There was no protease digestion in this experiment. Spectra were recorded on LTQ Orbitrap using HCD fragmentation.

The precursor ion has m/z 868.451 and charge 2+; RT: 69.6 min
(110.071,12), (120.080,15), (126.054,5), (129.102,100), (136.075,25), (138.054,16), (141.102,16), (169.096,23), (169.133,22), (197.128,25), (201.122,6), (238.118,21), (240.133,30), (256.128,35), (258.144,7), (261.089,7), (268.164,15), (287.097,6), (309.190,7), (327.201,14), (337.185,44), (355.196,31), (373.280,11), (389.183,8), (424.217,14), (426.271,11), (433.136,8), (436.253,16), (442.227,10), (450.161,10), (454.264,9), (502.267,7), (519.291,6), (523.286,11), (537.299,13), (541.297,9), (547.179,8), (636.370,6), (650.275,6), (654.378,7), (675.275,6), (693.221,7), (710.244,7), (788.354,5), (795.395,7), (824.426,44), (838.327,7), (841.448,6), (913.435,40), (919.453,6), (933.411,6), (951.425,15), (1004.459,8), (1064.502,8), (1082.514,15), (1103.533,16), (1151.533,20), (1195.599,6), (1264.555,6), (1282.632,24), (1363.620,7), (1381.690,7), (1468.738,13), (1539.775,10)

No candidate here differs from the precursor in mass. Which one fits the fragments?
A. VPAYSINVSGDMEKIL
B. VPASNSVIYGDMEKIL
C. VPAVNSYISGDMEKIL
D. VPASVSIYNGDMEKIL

Option D, VPASVSIYNGDMEKIL. Series b and y, matched ions: 7 for A, 9 for B, 7 for C and 16 for D.

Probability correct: 0.99
Ions assigned:
m/z 337.185: b(4)-H2O
m/z 256.128: PAS internal
m/z 355.196: b(4)
m/z 240.133: ASV-H2O internal
m/z 197.128: b(2)
m/z 136.075: imm. Y
m/z 1282.632: y(11)
m/z 169.133: a(2)
m/z 238.118: PAS-H2O internal
m/z 1103.533: b(11)
m/z 436.253: b(5)-H2O
m/z 268.164: b(3)
m/z 1082.514: y(9)
m/z 327.201: a(4)
m/z 1468.738: y(13)
m/z 373.280: y(3)
m/z 426.271: a(5)
m/z 523.286: b(6)-H2O
m/z 442.227: PASVS internal
m/z 1539.775: y(14)
m/z 450.161: YNGD internal
m/z 454.264: b(5)
m/z 541.297: b(6)
m/z 433.136: GDME internal
m/z 389.183: MEK internal
m/z 1064.502: y(9)-H2O
m/z 1381.690: y(12)
m/z 258.144: ASV internal
m/z 502.267: MEKI internal
m/z 1363.620: b(13)
m/z 654.378: b(7)
m/z 636.370: b(7)-H2O
m/z 919.453: y(8)
m/z 287.097: NGD internal
m/z 1195.599: y(10)